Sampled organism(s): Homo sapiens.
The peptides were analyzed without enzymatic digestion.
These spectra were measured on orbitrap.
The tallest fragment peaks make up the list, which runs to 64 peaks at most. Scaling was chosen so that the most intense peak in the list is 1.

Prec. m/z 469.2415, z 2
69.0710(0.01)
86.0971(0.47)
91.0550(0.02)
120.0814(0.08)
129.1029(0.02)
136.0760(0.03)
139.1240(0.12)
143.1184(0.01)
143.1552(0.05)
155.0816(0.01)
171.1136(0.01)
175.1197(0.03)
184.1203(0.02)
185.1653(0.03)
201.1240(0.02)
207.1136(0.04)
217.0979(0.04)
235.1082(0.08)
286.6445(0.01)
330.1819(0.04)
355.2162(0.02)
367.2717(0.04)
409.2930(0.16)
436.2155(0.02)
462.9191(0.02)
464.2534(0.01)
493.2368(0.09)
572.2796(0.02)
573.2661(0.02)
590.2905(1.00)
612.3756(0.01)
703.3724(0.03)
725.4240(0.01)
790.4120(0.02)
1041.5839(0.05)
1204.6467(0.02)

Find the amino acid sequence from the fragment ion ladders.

The neutral mass calculated from the precursor m/z 469.2415 and charge 2+ is 936.468 Da.

y series, read from the C-terminus, beginning at water plus a proton (19.018):
y1 175.1197: +156.1019 = R
y? 436.2155: +261.0958 = a gap, perhaps F + N, or M(+15.99) + N
y? 493.2368: +57.0213 = G
y? 590.2905: +97.0537 = P
y? 703.3724: +113.0819 = L/I
y? 790.4120: +87.0396 = S
Remainder from the last y ion to MH+: 147.06 = F

Reading, N- to C-terminus: FSLPG[gap 261.0958]R (unresolved stretches are given as masses). Any L could be I.

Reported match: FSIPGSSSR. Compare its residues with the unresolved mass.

261.0958: SSS, 261.096 by calculation
Total: 936.466 Da calculated, 936.468 Da from the precursor.

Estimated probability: 99%
Annotation: 86.0971 is imm. L/I | 120.0814 is imm. F | 155.0816 is int PG | 175.1197 is y1 | 201.1240 is int SI | 207.1136 is a2 | 217.0979 is b2-H2O | 235.1082 is b2 | 286.6445 is y6-H2O++ | 330.1819 is b3-H2O | 436.2155 is y4 | 493.2368 is y5 | 572.2796 is y6-H2O | 573.2661 is y6-NH3 | 590.2905 is y6 | 703.3724 is y7 | 790.4120 is y8